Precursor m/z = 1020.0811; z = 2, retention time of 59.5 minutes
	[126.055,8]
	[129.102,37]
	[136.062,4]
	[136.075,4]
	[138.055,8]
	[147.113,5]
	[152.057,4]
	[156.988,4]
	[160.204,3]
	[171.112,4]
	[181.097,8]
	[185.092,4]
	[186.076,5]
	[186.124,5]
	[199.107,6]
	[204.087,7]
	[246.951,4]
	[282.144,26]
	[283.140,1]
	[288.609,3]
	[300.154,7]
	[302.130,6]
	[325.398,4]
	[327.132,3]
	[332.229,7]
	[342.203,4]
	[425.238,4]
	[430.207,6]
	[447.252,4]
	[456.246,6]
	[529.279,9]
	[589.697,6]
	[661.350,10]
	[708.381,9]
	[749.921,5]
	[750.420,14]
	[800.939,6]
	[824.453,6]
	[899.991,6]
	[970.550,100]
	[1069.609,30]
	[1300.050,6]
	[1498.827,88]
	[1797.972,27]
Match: IKPTTPFGQVPVLDVDGKK
How sure: very likely
Mods: none | Formula: C94H155N23O27 | Calculated mass: 2038.1463 Da | Error: +0.7 ppm | Bonds covered: 7 of 18 | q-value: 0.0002 | Protein match: glutathione transferase (LOC552283, A0A7M7L0F8) | Measured neutral mass: 2038.148 Da | Residues the ladder does not order: I1-K2, P3-T5, P6-V10, P11-L13, D14-V15, G17-K18
Assigned peaks: [(129.102, "y1-H2O"), (147.113, "y1"), (171.112, "int(PT-CO)"), (181.097, "int(PT-H2O)"), (186.124, "int(GK)"), (199.107, "int(PT)"), (282.144, "int(PTT-H2O)"), (300.154, "int(PTT)"), (332.229, "y3"), (425.238, "int(PVLD)"), (430.207, "int(PFGQ)"), (447.252, "y4"), (529.279, "int(PFGQV)"), (661.350, "y6"), (749.921, "y14 2+"), (1069.609, "b10"), (1498.827, "y14"), (1797.972, "y17")]

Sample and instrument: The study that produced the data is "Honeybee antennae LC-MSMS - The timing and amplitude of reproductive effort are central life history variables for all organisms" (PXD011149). Taxonomy: Apis mellifera. Protein digestion was performed with trypsin. Instrument for these spectra: Q Exactive.